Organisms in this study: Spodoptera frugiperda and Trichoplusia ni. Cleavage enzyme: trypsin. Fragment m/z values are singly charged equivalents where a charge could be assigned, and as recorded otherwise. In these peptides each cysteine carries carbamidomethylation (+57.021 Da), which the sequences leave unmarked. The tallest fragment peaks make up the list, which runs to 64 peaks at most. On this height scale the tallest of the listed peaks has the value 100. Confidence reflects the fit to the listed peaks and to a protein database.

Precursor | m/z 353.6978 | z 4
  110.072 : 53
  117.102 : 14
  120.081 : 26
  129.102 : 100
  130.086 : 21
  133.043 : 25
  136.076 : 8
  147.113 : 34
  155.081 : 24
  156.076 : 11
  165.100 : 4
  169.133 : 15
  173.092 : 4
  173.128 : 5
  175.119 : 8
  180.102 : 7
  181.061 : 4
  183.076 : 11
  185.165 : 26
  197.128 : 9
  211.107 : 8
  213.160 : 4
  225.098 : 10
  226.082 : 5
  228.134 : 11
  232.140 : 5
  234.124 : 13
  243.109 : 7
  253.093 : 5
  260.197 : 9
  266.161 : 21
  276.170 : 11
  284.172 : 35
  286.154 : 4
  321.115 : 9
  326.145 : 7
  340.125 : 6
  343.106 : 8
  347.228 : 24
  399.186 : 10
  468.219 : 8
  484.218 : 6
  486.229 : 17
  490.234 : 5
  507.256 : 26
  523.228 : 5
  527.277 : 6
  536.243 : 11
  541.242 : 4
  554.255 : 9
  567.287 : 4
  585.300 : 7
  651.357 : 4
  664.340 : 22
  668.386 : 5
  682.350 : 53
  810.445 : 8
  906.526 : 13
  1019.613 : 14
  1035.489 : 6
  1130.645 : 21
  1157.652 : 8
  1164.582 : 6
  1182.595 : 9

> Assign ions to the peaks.
y(1)-H2O+ (129.102), immonium H (110.072), y(6)+ (682.350), y(2)+ (284.172), y(1)+ (147.113), immonium F (120.081), a(2)+ (185.165), y(6)-H2O+ (664.340), y(1)-NH3+ (130.086), y(2)-H2O+ (266.161), y(4)+ (486.229), internal-PVSDH (536.243), internal-PVSD (399.186), y(10)-NH3+ (1182.595), y(4)-H2O+ (468.219), y(7)+ (810.445), y(5)+ (585.300), internal-SDH (340.125), y(9)-H2O++ (527.277), b(2)+ (213.160), y(5)-H2O+ (567.287)

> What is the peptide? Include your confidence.
IVQNFKPVSDHK, confident, 99%

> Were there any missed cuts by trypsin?
Missed sites: 0.

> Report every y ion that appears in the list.
y1, y2, y4, y5, y6 and y7.